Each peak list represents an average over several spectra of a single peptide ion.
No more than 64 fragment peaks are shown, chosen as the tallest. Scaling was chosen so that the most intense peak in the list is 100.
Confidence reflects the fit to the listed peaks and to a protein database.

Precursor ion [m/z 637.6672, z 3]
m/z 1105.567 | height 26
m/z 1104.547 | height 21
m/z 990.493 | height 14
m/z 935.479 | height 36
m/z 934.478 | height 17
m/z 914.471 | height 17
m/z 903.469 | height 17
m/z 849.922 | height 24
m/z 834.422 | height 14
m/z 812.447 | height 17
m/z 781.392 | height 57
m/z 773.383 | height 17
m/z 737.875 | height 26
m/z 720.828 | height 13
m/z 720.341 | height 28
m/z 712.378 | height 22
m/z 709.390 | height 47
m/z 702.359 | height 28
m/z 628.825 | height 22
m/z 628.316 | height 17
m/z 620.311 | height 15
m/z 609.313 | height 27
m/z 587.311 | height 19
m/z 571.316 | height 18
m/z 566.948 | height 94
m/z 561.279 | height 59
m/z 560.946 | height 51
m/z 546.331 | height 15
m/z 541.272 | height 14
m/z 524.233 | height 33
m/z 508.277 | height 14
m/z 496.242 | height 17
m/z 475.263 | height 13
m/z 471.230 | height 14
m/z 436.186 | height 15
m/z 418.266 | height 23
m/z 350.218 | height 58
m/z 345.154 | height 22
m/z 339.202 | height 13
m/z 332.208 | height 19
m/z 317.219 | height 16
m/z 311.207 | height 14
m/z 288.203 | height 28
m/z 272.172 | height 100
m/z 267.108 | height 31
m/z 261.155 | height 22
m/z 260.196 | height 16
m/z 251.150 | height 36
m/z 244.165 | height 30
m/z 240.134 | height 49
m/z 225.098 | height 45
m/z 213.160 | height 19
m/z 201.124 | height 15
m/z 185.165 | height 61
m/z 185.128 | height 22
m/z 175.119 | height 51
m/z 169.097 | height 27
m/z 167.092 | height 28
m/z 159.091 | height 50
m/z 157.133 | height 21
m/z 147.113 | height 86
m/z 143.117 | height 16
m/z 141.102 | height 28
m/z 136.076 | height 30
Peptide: VLHSAWLNSH[Carbamidomethyl]YQTGLK
Probability: 0.99
Other contenders: none found
PTMs: carbamidomethylation on H10
Theoretical neutral mass: 1909.9799 Da
Share of listed intensity explained: 43%
Protein's organism: Escherichia coli
Order taken from the database: V1-L2
Assignments:
mz,ion
136.08,immonium Y
147.11,y1+
159.09,immonium W
185.17,a2+
201.12,y4-NH3++
213.16,b2+
260.20,y2+
317.22,y3+
332.21,b3-H2O+
345.15,internal SAW
350.22,b3+
418.27,y4+
546.33,y5+
566.95,y14+++
609.31,y10++
702.36,y11++
709.39,y6+
737.88,y12++
781.39,y13++
849.92,y14++
903.47,y7+
990.49,y8+
1104.55,y9+
1105.57,y9+ isotope

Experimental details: Sample organism: Escherichia coli. Fragmentation: HCD.